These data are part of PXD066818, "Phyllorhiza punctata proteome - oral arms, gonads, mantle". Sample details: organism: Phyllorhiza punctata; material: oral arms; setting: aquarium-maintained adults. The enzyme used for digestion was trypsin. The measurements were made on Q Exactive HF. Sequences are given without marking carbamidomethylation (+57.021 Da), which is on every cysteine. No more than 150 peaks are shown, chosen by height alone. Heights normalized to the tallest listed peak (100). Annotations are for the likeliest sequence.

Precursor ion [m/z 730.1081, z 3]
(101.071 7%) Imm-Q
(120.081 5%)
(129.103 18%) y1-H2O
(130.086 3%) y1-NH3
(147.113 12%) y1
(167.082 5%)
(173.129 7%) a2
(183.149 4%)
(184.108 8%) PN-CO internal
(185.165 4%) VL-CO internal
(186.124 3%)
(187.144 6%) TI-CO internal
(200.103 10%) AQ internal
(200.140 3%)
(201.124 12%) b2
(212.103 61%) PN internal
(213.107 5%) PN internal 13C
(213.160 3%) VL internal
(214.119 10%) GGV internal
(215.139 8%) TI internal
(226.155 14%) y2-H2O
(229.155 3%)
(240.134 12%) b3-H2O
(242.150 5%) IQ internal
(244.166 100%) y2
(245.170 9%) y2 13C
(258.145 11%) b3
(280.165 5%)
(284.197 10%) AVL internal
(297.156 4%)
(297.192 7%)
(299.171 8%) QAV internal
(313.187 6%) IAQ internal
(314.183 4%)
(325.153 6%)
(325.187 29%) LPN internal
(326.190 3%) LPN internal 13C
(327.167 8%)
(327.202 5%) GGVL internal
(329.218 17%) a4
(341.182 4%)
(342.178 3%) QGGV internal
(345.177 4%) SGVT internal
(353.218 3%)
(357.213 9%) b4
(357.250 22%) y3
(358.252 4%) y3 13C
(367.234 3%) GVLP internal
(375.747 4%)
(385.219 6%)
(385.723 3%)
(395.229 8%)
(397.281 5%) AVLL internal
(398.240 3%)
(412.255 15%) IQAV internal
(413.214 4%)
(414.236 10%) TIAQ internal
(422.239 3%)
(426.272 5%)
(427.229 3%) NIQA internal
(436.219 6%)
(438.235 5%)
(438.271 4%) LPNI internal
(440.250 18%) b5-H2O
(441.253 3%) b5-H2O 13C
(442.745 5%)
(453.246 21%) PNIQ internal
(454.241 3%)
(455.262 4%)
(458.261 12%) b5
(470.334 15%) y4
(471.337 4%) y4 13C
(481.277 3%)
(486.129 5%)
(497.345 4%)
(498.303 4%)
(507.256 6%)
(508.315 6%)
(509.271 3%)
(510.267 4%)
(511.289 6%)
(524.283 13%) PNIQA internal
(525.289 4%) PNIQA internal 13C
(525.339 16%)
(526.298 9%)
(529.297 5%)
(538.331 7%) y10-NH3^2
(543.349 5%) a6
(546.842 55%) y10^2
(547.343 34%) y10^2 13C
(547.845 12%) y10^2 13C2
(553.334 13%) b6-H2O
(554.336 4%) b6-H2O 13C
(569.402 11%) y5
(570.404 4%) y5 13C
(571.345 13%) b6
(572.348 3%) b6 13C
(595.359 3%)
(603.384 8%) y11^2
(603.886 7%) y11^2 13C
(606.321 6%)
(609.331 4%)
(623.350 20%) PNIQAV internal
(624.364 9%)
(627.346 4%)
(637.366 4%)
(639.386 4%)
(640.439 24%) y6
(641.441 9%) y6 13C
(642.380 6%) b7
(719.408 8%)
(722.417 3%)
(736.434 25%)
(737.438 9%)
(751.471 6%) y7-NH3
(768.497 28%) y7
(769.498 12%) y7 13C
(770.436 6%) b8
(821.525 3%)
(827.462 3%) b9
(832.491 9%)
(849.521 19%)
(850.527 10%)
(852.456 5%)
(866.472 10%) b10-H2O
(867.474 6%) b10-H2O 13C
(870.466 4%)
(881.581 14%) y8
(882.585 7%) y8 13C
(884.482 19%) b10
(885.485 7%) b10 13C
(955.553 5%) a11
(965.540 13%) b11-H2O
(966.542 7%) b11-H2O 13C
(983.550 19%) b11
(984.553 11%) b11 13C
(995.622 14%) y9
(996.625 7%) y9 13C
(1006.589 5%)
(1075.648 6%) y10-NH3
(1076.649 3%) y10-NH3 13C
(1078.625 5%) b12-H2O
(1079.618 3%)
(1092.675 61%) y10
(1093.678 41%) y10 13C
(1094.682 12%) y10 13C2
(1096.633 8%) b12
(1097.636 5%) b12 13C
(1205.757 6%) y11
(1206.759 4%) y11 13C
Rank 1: LSGVTIAQGGVLPNIQAVLLPK [near certain, 99%]
Calculated mass: 2187.2991 Da; Share of listed intensity explained: 78%; Bond coverage: 20 of 21; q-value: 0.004; Precursor neutral mass: 2187.302 Da; Peptide ends: one end was not made by the enzyme; Order not fixed by the main ion series: L1-S2